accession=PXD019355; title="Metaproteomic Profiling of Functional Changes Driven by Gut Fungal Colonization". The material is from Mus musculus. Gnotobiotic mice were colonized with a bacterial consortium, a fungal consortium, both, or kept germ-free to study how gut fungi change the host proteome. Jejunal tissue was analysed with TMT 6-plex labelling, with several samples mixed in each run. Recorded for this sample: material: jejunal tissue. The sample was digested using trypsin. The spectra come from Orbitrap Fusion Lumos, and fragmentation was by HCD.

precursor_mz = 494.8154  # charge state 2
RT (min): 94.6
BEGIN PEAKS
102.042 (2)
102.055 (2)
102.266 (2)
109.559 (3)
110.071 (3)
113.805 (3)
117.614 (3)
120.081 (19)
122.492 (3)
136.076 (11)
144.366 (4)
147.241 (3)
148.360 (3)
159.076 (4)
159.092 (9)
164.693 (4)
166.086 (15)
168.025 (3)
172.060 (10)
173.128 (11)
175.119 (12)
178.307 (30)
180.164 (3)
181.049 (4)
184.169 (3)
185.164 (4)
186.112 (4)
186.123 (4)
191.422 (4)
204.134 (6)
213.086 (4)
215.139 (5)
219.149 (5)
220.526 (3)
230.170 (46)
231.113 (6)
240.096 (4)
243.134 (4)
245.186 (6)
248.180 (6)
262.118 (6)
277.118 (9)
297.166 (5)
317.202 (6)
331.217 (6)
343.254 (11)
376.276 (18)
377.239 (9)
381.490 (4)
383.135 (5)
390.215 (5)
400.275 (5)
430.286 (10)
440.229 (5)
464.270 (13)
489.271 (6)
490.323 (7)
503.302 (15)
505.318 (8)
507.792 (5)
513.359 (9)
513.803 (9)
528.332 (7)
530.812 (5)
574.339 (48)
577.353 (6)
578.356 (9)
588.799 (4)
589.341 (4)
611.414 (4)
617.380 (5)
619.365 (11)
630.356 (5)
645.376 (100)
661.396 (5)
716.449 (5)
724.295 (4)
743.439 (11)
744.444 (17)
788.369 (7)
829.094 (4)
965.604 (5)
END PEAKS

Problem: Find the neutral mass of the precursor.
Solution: (m/z − 1.00728) × 2 = 987.616 Da.

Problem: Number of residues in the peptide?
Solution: Number of residues: 8.

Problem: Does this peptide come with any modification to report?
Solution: Yes, record a TMT 6/10/11-plex tag on the N-terminus.

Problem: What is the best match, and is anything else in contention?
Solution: (tmt)-TTAAAVIL [0.90]

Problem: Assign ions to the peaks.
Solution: {"245.186": "y2 +IL", "331.217": "b1 +(tmt)-T", "503.302": "b3 +TA", "574.339": "b4 +A", "645.376": "b5 +A", "744.444": "b6 +V", "617.380": "a5", "716.449": "a6", "230.170": "cleaved tag"}

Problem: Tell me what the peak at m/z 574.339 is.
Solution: Ion: b4. m/z: 574.339. Corresponds to the first 4 residues (TTAA), charge 1+.